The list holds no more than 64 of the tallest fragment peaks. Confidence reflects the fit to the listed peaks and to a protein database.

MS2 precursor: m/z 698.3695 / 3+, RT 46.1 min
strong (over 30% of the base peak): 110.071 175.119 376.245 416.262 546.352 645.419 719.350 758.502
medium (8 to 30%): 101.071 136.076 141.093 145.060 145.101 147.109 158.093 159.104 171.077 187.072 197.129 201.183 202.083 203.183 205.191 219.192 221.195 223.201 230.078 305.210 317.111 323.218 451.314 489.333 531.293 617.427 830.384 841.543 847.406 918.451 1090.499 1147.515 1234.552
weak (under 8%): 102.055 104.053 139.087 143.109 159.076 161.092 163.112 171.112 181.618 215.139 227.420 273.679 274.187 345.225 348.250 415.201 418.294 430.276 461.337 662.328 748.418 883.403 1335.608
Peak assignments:
| m/z | ion |
|---|---|
| 101.07 | immonium Q |
| 104.05 | immonium M |
| 145.06 | internal-SG |
| 158.09 | y1-NH3 |
| 159.08 | internal-DA-CO |
| 171.11 | internal-IG |
| 175.12 | y1 |
| 187.07 | internal-DA |
| 197.13 | internal-LT-H2O |
| 202.08 | internal-SGG |
| 215.14 | internal-LT |
| 230.08 | internal-GGD |
| 274.19 | y2 |
| 305.21 | cleaved tag |
| 317.11 | internal-SGGD |
| 345.23 | y3 |
| 348.25 | a1 |
| 376.25 | b1 |
| 416.26 | y4 |
| 461.34 | a2 |
| 489.33 | b2 |
| 531.29 | y5 |
| 546.35 | b3 |
| 617.43 | a4 |
| 645.42 | b4 |
| 662.33 | y6 |
| 719.35 | y7 |
| 758.50 | b5 |
| 830.38 | y8-NH3 |
| 841.54 | b6-H2O |
| 847.41 | y8 |
| 918.45 | y9 |
| 1090.50 | y11 |
| 1147.52 | y12 |
| 1234.55 | y13 |
| 1335.61 | y14 |
ID: [+304.2054]-AIGVLTSGGDAQGMN[+0.9840]AAVR
How sure: high, 99%
Mods: an iTRAQ 8-plex tag on the N-terminus and deamidation on N15; Elemental formula: C80[13C]7H149N26[15N]O30S; Share of listed intensity explained: 72%; Backbone bonds with an ion: 17 of 18; Measured neutral mass: 2092.087 Da; Residues whose order the peaks leave open: G9-D10

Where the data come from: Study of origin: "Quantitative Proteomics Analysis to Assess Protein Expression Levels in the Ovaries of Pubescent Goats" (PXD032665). The origin of the sample is Capra hircus. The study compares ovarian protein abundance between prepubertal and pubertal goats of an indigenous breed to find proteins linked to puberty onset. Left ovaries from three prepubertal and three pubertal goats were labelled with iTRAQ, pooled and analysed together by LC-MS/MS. Proteins were digested with trypsin. The instrument in this experiment was Q Exactive HF.